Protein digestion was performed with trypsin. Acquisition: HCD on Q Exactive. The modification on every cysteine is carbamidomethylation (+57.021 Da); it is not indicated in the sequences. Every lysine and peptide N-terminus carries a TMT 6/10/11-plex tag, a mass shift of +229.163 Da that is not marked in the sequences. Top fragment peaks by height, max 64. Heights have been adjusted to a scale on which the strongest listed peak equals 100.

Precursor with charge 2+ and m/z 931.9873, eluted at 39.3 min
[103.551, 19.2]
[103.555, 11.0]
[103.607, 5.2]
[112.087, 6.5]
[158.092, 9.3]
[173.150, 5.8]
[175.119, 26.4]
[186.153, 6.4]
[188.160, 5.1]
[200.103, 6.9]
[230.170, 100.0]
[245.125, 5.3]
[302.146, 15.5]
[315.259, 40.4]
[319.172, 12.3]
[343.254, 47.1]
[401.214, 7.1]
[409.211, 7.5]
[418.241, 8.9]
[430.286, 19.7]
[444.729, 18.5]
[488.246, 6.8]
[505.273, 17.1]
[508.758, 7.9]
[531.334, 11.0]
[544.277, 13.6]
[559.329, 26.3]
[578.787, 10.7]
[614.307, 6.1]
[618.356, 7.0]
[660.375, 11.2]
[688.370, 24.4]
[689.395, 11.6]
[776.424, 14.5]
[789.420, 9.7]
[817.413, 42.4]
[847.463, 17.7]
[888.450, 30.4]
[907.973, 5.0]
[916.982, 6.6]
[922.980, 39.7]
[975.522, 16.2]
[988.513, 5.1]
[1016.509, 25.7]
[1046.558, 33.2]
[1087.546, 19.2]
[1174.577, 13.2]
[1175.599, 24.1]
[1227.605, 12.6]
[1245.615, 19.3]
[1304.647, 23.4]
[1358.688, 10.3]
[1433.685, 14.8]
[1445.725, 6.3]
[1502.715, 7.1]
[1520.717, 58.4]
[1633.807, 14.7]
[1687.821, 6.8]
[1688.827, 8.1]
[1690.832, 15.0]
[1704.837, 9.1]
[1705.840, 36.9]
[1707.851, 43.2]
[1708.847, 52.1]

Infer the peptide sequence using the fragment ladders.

In neutral form, the 2+ precursor at m/z 931.9873 has a mass of 1861.960 Da.

y-ion ladder, read starting at the C-terminus, from H2O plus a proton (19.018):
y1 175.119: +156.101 = R
y3 319.172: +144.053 = a gap that fits G + S (order open)
y4 418.241: +99.069 = V
y5 505.273: +87.032 = S
y6 618.356: +113.083 = L/I
y7 689.395: +71.039 = A
y8 776.424: +87.029 = S
y9 847.463: +71.039 = A
y10 975.522: +128.059 = Q
y11 1046.558: +71.036 = A
y12 1175.599: +129.041 = E
y13 1304.647: +129.048 = E
y14 1433.685: +129.038 = E
y15 1520.717: +87.032 = S
From the final y ion to the whole peptide (MH+): 342.25 = L/I with the terminal +229.16

b ladder (N-terminus first), start = proton (1.007):
b1 343.254: +342.247 = L/I with the terminal +229.16
b2 430.286: +87.032 = S
b3 559.329: +129.043 = E
b4 688.370: +129.041 = E
b5 817.413: +129.043 = E
b6 888.450: +71.037 = A
b7 1016.509: +128.059 = Q
b8 1087.546: +71.037 = A
b9 1174.577: +87.031 = S
b10 1245.615: +71.038 = A
b11 1358.688: +113.073 = L/I
b12 1445.725: +87.037 = S

These steps get as far as LSEEEAQASALSV<144.053>R, leaving the gaps open. I and L are not distinguished.

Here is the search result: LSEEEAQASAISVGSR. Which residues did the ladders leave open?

Gap 144.053 -> GS (144.053)
The peptide's calculated mass is 1861.958 Da.

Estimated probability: 0.99
Fragment matches: 175.12 y1, 319.17 y3, 418.24 y4, 505.27 y5, 618.36 y6, 689.40 y7, 776.42 y8, 847.46 y9, 975.52 y10, 1046.56 y11, 1175.60 y12, 1304.65 y13, 1433.69 y14, 1520.72 y15, 343.25 b1, 430.29 b2, 559.33 b3, 688.37 b4, 817.41 b5, 888.45 b6, 1016.51 b7, 1087.55 b8, 1174.58 b9, 1245.62 b10, 1358.69 b11, 1445.73 b12, 158.09 y1-NH3, 245.13 y2-NH3, 302.15 y3-NH3, 401.21 y4-NH3, 488.25 y5-NH3, 1502.72 y15-H2O, 1227.61 b10-H2O, 315.26 a1, 531.33 a3, 660.38 a4, 789.42 a5, 988.51 a7, 922.98 prec-H2O++, 200.10 internal-AQ, 112.09 imm. R-NH3, 230.17 tag ion